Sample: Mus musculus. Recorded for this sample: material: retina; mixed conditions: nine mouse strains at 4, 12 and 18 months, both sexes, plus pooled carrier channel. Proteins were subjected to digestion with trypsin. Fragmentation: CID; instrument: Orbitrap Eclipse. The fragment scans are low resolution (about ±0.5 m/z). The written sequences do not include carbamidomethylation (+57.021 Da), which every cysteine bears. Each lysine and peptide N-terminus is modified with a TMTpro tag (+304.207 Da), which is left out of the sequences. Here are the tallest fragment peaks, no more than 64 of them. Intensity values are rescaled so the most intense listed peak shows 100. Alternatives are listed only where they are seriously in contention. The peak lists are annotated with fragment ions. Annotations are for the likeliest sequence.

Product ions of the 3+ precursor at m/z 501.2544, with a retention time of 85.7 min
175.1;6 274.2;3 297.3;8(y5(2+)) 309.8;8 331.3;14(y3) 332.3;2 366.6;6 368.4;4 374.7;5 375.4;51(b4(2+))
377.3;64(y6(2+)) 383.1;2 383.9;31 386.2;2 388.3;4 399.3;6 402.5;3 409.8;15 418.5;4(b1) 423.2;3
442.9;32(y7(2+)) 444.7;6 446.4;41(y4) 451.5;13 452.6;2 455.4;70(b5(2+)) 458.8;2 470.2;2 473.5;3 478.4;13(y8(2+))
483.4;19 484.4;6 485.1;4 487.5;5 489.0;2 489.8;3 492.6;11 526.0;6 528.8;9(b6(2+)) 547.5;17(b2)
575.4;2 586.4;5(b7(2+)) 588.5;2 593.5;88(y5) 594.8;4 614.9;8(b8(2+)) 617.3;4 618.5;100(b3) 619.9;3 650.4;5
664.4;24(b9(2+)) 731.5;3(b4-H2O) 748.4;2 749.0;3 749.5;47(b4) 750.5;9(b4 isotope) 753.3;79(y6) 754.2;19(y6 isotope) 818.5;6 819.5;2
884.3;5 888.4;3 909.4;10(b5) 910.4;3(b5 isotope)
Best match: LEAMCFDGVR
Confidence: secure, 99%
Mods: only the fixed ones | Molecular formula: C58[13C]7H105N15[15N]2O19S2 | Calculated monoisotopic mass: 1500.7390 Da | Bonds covered: 9 of 9 | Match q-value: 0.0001 | Neutral mass: 1500.741 Da